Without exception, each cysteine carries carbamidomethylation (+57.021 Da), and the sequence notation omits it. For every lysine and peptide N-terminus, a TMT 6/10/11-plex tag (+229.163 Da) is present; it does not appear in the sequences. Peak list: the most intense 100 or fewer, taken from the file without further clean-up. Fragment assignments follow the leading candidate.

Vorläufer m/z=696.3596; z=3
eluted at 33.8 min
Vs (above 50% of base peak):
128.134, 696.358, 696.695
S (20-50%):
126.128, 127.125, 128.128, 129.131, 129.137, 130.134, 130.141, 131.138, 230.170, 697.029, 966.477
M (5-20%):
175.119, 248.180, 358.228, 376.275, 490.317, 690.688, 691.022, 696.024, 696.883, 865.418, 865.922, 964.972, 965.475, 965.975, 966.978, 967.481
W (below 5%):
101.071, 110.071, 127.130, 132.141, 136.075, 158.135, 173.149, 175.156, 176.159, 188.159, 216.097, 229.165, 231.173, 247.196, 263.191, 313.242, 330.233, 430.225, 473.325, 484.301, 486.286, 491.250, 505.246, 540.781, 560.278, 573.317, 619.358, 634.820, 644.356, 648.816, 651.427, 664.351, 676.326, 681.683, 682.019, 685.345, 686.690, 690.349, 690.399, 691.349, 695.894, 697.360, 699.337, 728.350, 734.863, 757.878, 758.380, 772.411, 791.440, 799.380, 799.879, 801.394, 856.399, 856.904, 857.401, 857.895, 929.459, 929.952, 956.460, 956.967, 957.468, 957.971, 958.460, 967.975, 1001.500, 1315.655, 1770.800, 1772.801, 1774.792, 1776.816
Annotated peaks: no ion series assigned
Match: no reliable match
Observed mass: 2086.057 Da

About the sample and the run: Species: Mus musculus. Sample details: material: CD4+ T cell blasts; extract: streptavidin affinity purification; mixed: p110δ-AviTag vs control pull-down, unstimulated vs TCR-stimulated. The proteins underwent trypsin digestion. Recorded with HCD fragmentation (instrument: Q Exactive Plus).